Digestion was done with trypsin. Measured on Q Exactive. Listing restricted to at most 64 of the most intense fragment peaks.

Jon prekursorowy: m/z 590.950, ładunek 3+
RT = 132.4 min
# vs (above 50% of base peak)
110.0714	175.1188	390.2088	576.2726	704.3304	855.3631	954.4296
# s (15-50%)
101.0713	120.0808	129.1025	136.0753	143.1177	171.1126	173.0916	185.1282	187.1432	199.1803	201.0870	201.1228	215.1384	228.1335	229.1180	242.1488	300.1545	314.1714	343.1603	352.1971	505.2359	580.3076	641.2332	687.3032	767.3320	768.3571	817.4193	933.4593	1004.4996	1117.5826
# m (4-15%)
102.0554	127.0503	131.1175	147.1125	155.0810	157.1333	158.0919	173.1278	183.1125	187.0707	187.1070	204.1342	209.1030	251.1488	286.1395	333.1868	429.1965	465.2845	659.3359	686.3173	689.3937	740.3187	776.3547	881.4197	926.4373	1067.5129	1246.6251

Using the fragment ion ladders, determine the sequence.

The 3+ precursor ion, m/z 590.950, has neutral mass 1769.828 Da.

y series, reading in from the C-terminus, initial value water plus a proton (19.018):
y1 175.1188: +156.1010 = R
y3 333.1868: +158.0680 = a gap consistent with A + S, or G + T
y4 390.2088: +57.0220 = G
y5 505.2359: +115.0271 = D
y6 576.2726: +71.0367 = A
y7 704.3304: +128.0578 = Q
y8 817.4193: +113.0889 = L/I
Interval from the last y ion to the full peptide (MH+): 953.42 = residues left unassigned

Series: b; read from: N-terminus; start: a proton (1.007):
b2 215.1384: +214.1311 = a gap consistent with L/I + T
b3 352.1971: +137.0587 = H
b4 465.2845: +113.0874 = L/I
b5 580.3076: +115.0231 = D
b7 855.3631: +275.0555 = a gap consistent with C(+57.02) + D
b8 954.4296: +99.0665 = V
b9 1067.5129: +113.0833 = L/I

Putting the steps together: [214.1311]HLD[275.0555]VLQADG[158.0680]R. This is not a full sequence. Leu and Ile weigh the same, so both are written L.

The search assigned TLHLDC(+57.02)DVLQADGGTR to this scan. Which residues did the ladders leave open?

214.1311: TL, 214.132 by calculation
275.0555: C(+57.02)D, 275.058 by calculation
158.0680: GT, 158.069 by calculation
The peptide's calculated mass is 1769.837 Da.

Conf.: very high
Marked peaks:
175.1188: y1+ +R
333.1868: y3+ +GT
390.2088: y4+ +G
505.2359: y5+ +D
576.2726: y6+ +A
704.3304: y7+ +Q
817.4193: y8+ +L
215.1384: b2+ +TL
352.1971: b3+ +H
465.2845: b4+ +L
580.3076: b5+ +D
855.3631: b7+ +C(+57.02)D
954.4296: b8+ +V
1067.5129: b9+ +L
158.0919: y1-NH3+
686.3173: y7-H2O+
687.3032: y7-NH3+
187.1432: a2+
926.4373: a8+
187.0707: internal AD
201.1228: internal LD-CO
229.1180: internal LD
242.1488: internal LQ
251.1488: internal LH
101.0713: imm. Q
110.0714: imm. H
Apparently also in the isolation window: GGLDLAELADEEEKKR (3+, m/z 591.64): b3+ 228.1335, b4+ 343.1603, y5+ 689.3937, y7+ 933.4593, y8+ 1004.4996, y9+ 1117.5826, y10+ 1246.6251